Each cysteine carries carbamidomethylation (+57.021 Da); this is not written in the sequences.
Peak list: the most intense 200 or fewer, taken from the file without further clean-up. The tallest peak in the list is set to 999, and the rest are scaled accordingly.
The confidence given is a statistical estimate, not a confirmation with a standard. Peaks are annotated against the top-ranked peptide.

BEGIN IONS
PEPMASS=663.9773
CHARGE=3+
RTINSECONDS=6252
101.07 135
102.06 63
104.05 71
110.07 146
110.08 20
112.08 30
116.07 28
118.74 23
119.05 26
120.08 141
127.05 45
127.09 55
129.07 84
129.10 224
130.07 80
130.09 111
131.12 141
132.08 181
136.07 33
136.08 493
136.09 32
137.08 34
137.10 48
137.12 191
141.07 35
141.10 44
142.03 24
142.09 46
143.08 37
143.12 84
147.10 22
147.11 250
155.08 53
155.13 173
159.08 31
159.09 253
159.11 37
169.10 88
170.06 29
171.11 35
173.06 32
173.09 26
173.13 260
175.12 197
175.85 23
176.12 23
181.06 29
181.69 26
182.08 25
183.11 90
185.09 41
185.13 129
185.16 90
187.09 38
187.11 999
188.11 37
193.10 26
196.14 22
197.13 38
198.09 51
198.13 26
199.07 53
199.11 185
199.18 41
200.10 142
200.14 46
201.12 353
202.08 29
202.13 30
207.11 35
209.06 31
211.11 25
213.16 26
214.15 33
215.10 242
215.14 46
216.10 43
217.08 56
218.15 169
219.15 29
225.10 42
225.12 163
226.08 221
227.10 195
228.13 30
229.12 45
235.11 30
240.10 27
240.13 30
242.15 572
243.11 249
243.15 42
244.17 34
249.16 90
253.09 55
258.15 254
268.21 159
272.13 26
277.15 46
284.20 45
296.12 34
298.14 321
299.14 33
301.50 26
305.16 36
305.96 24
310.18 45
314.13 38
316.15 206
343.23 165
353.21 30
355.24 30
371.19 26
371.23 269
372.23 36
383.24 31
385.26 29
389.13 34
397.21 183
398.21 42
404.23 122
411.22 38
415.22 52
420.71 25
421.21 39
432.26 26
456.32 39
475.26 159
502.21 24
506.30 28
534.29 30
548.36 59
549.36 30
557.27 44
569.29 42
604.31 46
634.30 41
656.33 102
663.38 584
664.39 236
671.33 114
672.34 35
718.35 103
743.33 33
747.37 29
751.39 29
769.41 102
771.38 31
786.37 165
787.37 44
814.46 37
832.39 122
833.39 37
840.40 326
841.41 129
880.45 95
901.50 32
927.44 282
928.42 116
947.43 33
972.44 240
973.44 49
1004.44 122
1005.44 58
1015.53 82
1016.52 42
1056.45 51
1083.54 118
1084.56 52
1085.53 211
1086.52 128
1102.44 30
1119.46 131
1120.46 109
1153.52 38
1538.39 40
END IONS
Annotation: 101.07 (imm(Q)), 102.06 (imm(E)), 129.10 (y1-H2O), 130.09 (y1-NH3), 147.11 (y1), 159.09 (imm(W)), 187.11 (a2), 188.11 (a2 iso1), 200.14 (y2-H2O), 201.12 (y2-NH3), 202.13 (y2-NH3 iso1), 215.10 (b2), 218.15 (y2), 219.15 (y2 iso1), 298.14 (b3-H2O), 299.14 (b3-H2O iso1), 316.15 (b3), 389.13 (internal-TDGN(+0.98)), 397.21 (b4-H2O), 398.21 (b4-H2O iso1), 404.23 (y3), 415.22 (b4), 475.26 (y4), 604.31 (y5), 718.35 (y6), 832.39 (y7), 947.43 (y8), 1004.44 (y9), 1005.44 (y9 iso1), 1102.44 (y10-NH3), 1119.46 (y10), 1120.46 (y10 iso1)
Best candidate: DVTVLQNTDGN(+0.98)NNEAWAK, very likely
Formula: C83H128N24O33; Calculated monoisotopic mass: 1988.9076 Da; Mass error: +1.3 ppm; Taxon: Homo sapiens; Order not shown by the fragments: D1-V2, L5-T8

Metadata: The sample analysed here came from Homo sapiens. Recorded for this sample: material: breast tumour tissue (FFPE) spiked with super-SILAC mix. The digest was prepared with trypsin. Acquired with HCD fragmentation.